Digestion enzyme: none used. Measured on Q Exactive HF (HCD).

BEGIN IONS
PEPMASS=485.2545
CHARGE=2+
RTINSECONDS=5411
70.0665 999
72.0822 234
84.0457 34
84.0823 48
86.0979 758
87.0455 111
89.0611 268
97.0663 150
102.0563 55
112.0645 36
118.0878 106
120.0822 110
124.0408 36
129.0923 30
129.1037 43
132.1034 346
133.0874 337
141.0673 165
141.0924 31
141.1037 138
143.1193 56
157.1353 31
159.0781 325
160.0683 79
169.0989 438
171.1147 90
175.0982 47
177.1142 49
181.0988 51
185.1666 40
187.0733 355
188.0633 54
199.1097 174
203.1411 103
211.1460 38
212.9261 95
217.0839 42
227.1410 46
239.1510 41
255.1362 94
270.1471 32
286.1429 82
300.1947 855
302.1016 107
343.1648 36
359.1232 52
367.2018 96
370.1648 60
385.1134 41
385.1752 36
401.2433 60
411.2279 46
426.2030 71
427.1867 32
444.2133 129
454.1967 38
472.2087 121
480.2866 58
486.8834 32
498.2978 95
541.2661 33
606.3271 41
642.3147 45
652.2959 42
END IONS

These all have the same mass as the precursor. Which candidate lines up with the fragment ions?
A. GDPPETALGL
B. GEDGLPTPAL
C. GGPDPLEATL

Answer: B
Matching b and y ions: 1 for A, 9 for B and 1 for C.

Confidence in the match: secure
Matched peaks:
- immonium P, 70.0665
- immonium E-H2O, 84.0457
- immonium L/I, 86.0979
- immonium E, 102.0563
- y1, 132.1034
- int(PA-CO), 141.1037
- int(GL-CO), 143.1193
- a2, 159.0781
- int(PA), 169.0989
- int(GL), 171.1147
- int(PT-H2O), 181.0988
- b2, 187.0733
- int(PT), 199.1097
- y2, 203.1411
- int(LP), 211.1460
- int(TPA), 270.1471
- int(DGL), 286.1429
- y3, 300.1947
- b3, 302.1016
- b4, 359.1232
- int(PTPA), 367.2018
- y4, 401.2433
- a5, 444.2133
- b5-H2O, 454.1967
- b5, 472.2087
- y5-H2O, 480.2866
- y5, 498.2978
- b7-H2O, 652.2959